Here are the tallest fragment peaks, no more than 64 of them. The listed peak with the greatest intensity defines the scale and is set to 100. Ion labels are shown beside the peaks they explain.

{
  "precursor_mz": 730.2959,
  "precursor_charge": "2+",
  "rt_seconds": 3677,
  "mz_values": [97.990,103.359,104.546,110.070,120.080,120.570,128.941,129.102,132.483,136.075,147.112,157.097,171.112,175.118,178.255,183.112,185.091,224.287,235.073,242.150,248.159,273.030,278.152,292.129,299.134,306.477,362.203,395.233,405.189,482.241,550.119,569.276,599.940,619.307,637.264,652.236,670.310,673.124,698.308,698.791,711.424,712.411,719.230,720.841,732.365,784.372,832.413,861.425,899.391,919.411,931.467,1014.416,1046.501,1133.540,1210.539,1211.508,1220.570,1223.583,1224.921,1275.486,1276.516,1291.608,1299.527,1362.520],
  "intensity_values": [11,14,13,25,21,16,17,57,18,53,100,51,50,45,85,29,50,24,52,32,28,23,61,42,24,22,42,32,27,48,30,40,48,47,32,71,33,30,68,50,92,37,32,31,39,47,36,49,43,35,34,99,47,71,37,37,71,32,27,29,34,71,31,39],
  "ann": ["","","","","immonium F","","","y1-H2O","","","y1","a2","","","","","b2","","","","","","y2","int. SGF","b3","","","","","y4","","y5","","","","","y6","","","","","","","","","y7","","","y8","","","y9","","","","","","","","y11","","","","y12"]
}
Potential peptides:
1. PSNM[+15.9949]DDNTSGFMK | very strong, 99%
Mods: oxidation on M4
Calculated mass: 1458.5755 Da
Error: +1.2 ppm
Share of listed intensity explained: 29%
Backbone bonds with an ion: 11 of 12
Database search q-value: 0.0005
Neutral mass: 1458.577 Da
Order not shown by the fragments: G10-F11

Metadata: The sample: organism: Saccharomyces cerevisiae. Digested with trypsin. Method used for fragmentation: HCD.